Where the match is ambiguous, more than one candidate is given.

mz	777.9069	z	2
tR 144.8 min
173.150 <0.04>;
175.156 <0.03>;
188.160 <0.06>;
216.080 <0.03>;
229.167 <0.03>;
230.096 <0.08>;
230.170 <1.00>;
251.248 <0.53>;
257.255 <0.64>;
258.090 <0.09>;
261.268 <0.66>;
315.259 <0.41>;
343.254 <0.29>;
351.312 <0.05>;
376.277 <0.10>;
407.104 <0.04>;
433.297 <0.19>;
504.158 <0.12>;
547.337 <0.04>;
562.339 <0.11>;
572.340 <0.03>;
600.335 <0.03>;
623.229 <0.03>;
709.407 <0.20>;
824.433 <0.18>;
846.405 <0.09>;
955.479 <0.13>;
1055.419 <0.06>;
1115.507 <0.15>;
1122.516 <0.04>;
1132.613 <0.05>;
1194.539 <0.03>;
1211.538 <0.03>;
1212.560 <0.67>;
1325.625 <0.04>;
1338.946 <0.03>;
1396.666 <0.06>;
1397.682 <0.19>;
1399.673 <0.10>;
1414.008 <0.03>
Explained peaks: 230.170 whole tag | 315.259 a1 | 343.254 b1 | 376.277 y1 | 407.104 int C[Carbamidomethyl]MD | 433.297 y2 | 504.158 int PC[Carbamidomethyl]MD | 562.339 y3 | 572.340 a3 | 600.335 b3 | 709.407 y4 | 824.433 y5 | 846.405 b5 | 955.479 y6 | 1115.507 y7 | 1122.516 b7 | 1194.539 y8-H2O | 1212.560 y8
Top hit: [TMT6plex]-LPC[Carbamidomethyl]MDFEGK[TMT6plex]
How sure: near certain
Modifications: a TMT 6/10/11-plex tag on the N-terminus, carbamidomethylation on C3 and a TMT 6/10/11-plex tag on K9 | Elemental formula: C63[13C]8H113N13[15N]2O19S2 | Intensity explained: 57% | Bonds covered: 8 of 8 | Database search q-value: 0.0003 | Observed mass: 1553.799 Da | Residues the ladder does not order: none

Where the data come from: The sample analysed here came from Mytilus galloprovincialis. Sample details: run type: fraction series; material: gills; mixed conditions: control, solvent control (acetone) and TDCPP 10 µg/L at 7 and 28 days; extract: high pH reversed-phase peptide fraction; fraction: fraction 5. Protease for the digest: trypsin. The instrument used was LTQ Orbitrap Elite.